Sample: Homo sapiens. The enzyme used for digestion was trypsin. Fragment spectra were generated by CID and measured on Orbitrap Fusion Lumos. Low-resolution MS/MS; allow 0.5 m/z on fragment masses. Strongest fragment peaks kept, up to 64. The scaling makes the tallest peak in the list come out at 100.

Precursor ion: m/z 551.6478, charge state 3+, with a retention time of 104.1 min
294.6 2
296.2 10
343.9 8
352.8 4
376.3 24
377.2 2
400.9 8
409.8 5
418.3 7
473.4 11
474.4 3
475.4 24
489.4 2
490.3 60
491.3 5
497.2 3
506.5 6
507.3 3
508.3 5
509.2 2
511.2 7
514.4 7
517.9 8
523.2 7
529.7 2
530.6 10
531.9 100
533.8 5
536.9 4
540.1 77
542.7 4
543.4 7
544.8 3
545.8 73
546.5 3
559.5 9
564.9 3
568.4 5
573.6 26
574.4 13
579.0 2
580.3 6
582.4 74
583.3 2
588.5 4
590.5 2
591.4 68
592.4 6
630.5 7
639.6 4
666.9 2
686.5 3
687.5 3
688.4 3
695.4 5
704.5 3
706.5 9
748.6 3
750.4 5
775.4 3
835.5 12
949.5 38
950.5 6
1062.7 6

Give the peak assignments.
376.3 y1 | 490.3 y2 | 591.4 y3 | 296.2 y3++ | 704.5 y4 | 543.4 b3 | 706.5 b4 | 835.5 b5 | 418.3 b5++ | 949.5 b6 | 475.4 b6++ | 1062.7 b7 | 531.9 b7++ | 582.4 b8++ | 473.4 y2-NH3 | 686.5 y4-H2O | 687.5 y4-NH3 | 400.9 y5-H2O++ | 573.6 b8-H2O++ | 545.8 precursor-H2O+++ | 377.2 y1 M+1 | 491.3 y2 M+1 | 592.4 y3 M+1 | 950.5 b6 M+1

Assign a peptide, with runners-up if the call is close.
  [TMT6plex]-LAEYENLTNK[TMT6plex] - 99%

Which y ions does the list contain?
y1, y2, y3 and y4.

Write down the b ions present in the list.
b3, b4, b5, b6, b7 and b8.

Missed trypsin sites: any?
None were missed.

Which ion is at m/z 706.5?
m/z 706.5 is identified as b4, representing the first 4 residues (LAEY), charge 1+.